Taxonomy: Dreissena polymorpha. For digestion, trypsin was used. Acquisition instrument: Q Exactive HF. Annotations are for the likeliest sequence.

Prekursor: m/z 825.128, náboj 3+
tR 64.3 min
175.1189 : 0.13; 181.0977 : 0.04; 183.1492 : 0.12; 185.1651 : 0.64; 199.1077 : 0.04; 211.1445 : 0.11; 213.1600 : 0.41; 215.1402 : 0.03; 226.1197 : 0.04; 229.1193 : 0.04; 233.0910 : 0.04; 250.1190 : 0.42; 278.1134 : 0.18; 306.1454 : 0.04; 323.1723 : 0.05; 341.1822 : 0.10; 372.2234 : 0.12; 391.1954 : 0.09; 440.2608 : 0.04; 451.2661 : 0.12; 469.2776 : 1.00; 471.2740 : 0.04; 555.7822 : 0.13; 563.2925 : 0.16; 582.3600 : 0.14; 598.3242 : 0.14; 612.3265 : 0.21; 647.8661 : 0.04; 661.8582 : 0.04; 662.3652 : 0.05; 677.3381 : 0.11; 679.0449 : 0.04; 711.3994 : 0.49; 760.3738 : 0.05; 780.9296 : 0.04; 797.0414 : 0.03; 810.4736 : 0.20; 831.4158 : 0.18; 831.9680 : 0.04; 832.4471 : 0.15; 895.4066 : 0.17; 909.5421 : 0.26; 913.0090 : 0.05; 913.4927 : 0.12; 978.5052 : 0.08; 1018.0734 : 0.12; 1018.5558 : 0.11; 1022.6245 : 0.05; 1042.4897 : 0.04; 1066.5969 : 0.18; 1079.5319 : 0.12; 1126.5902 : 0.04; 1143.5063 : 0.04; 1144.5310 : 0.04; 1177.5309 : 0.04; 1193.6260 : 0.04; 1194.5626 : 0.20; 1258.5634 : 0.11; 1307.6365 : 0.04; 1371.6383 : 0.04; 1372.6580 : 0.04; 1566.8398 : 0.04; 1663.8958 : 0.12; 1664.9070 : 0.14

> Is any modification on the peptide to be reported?
Modifications to report: none.

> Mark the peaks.
372.2234: y4
469.2776: y5
582.3600: y6
711.3994: y7
810.4736: y8
909.5421: y9
1022.6245: y10
780.9296: y15++
913.0090: y17++
1018.0734: y19++
1066.5969: y20++
213.1600: b2
913.4927: b8
1663.8958: b15
832.4471: b15++
185.1651: a2
183.1492: internal PL-CO
211.1445: internal PL
226.1197: internal PGA
229.1193: internal VE
323.1723: internal PPGA
1664.9070: b15 13C

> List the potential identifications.
VIEPPLYTGSKEHIVVELPPGAK (near certain)

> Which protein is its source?
Reelin (DPMN_131701, A0A9D4FR46), residues 345 to 367.